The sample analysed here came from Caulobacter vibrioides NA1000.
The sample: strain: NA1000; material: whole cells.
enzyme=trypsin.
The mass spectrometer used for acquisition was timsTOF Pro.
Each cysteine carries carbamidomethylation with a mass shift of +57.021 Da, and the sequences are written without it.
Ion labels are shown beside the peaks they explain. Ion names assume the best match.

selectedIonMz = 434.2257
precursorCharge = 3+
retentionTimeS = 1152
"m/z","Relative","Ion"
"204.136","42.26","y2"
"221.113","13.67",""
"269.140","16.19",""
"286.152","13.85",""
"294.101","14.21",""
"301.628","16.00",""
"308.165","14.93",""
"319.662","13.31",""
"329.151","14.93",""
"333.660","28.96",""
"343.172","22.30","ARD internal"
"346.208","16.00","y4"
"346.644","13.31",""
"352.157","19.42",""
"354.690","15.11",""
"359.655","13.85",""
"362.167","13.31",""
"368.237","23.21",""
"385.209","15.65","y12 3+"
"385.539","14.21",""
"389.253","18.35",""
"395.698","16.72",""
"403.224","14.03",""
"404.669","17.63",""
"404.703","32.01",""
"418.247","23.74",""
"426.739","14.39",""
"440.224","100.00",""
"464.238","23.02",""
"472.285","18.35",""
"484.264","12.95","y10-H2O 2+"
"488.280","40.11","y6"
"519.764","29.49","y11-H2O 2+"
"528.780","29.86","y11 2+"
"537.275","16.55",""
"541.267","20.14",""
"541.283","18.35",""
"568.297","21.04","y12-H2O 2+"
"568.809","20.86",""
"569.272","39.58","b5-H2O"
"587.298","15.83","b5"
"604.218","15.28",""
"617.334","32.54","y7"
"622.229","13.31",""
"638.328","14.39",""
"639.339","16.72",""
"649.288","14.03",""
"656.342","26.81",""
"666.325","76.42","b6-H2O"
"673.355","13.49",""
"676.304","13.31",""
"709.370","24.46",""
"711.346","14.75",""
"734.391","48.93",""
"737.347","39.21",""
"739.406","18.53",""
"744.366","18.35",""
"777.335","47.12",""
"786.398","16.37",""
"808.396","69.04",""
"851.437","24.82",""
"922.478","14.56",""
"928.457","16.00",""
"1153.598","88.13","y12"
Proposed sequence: FPARDPEAAAAGK (prob. 0.99)
Mods: none | Explained intensity: 31% | Bonds covered: 7 of 12 | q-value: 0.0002 | Taxon: Caulobacter vibrioides | Observed mass: 1299.655 Da | Order not shown by the fragments: A3-D5, G12-K13